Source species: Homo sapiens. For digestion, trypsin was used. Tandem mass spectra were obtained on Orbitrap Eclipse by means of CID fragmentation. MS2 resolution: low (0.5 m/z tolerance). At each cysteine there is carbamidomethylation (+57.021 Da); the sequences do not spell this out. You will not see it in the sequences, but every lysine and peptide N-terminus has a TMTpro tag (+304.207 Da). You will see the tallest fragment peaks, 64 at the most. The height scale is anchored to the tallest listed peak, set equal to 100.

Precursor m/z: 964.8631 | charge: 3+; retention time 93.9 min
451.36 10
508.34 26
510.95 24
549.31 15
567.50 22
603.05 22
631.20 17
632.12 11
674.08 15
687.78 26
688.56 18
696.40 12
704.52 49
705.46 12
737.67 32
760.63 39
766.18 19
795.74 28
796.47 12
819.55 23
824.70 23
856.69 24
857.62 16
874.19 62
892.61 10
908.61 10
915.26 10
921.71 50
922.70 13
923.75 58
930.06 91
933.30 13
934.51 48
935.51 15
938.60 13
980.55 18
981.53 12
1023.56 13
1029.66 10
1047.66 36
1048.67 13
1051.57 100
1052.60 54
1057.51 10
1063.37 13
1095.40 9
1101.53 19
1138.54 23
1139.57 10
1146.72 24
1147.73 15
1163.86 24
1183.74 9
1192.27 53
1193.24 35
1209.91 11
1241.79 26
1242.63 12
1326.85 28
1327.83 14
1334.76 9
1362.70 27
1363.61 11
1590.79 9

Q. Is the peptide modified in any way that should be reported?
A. Nope.

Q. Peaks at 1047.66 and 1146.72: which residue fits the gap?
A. The step is 99.06; valine (V) has residue mass 99.07 and matches it.

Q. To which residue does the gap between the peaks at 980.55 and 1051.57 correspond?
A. The separation is 71.02, consistent with alanine (A) at residue mass 71.04.

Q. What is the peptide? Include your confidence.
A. LGETQFAPGQWAGVVLDDPVGK
Posterior probability: 99%

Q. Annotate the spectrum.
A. [(451.36, "y1"), (508.34, "y2"), (704.52, "y4"), (819.55, "y5"), (934.51, "y6"), (1047.66, "y7"), (1146.72, "y8"), (921.71, "y15^2+"), (1209.91, "y20^2+"), (980.55, "b6"), (1051.57, "b7"), (760.63, "b11^2+"), (1590.79, "b12"), (824.70, "b13^2+"), (874.19, "b14^2+"), (923.75, "b15^2+"), (1029.66, "y7-H2O"), (1023.56, "a7"), (935.51, "y6 13C"), (981.53, "b6 13C"), (1048.67, "y7 13C"), (1052.60, "b7 13C"), (1147.73, "y8 13C")]

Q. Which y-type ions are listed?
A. y1, y2, y4, y5, y6, y7, y8, y15 and y20.

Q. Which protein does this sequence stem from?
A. CAP-Gly domain-containing linker protein 2 (CLIP2, Q9UDT6), residues 98 to 119.

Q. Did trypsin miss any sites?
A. None were missed.